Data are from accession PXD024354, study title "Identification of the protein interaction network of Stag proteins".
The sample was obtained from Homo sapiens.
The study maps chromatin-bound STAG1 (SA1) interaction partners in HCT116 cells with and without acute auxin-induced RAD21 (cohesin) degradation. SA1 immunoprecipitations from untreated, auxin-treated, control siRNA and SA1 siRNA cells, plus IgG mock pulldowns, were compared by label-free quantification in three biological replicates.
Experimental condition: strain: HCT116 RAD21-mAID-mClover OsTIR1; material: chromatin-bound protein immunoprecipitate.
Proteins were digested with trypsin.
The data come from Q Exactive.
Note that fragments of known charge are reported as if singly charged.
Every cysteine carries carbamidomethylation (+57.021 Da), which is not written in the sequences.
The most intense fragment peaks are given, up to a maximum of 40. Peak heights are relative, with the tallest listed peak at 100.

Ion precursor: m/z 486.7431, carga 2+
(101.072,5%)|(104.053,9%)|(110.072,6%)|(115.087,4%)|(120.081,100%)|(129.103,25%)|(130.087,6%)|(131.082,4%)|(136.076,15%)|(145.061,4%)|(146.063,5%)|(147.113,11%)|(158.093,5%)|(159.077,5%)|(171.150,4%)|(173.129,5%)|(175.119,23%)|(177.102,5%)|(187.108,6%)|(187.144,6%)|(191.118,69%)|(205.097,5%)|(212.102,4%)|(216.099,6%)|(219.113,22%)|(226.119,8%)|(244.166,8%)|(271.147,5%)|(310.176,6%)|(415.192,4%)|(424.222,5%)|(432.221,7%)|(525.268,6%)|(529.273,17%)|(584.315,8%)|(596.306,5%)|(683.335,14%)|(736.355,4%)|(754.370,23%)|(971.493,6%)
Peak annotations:
imm(F)	120.081
y1-H2O	129.103
y1-NH3	130.087
int. AS-CO	131.082
imm(Y)	136.076
y1	147.113
int. AS	159.077
a2	191.118
int. TN	216.099
b2	219.113
y2	310.176
y3	424.222
y4	525.268
y5	596.306
y6	683.335
y7-H2O	736.355
y7	754.370
Putative IDs:
1) AFASATNYK (99%)
Modified residues: none
Calculated monoisotopic mass: 971.4712 Da
Error: +0.4 ppm
Bonds covered: 7 of 8
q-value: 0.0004
Organism: Homo sapiens
Precursor neutral mass: 971.472 Da